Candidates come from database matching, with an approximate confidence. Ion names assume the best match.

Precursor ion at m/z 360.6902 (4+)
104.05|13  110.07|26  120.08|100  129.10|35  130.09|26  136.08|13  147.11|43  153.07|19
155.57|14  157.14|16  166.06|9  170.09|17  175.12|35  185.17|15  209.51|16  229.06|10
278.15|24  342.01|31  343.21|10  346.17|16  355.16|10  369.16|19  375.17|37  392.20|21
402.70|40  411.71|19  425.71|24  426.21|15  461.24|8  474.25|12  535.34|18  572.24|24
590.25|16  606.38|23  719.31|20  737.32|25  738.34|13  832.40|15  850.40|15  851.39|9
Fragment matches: y1 (147.11) | y2 (278.15) | y3 (392.20) | b4 (590.25) | b5 (737.32) | b5++ (369.16) | b6 (850.40) | b6++ (425.71) | y1-H2O (129.10) | y1-NH3 (130.09) | y3-NH3 (375.17) | b4-H2O (572.24) | b5-H2O (719.31) | b6-H2O (832.40) | imm(M) (104.05) | imm(H) (110.07) | imm(F) (120.08)
Leading candidate: EWHHFLVVNMK
ID confidence: 0.99
Modified residues: none
Mass error: +9.5 ppm
Matched intensity: 56%
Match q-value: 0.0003
Species: Homo sapiens
Stretches of unproven order: E1-H4

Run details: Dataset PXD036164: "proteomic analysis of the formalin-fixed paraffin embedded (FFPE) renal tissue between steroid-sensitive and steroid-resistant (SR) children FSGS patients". Taxon: Homo sapiens. Conditions of this sample: material: kidney biopsy, formalin-fixed paraffin-embedded; clinical group: focal segmental glomerulosclerosis (children). Proteolysis: trypsin. Measured on Q Exactive HF (HCD).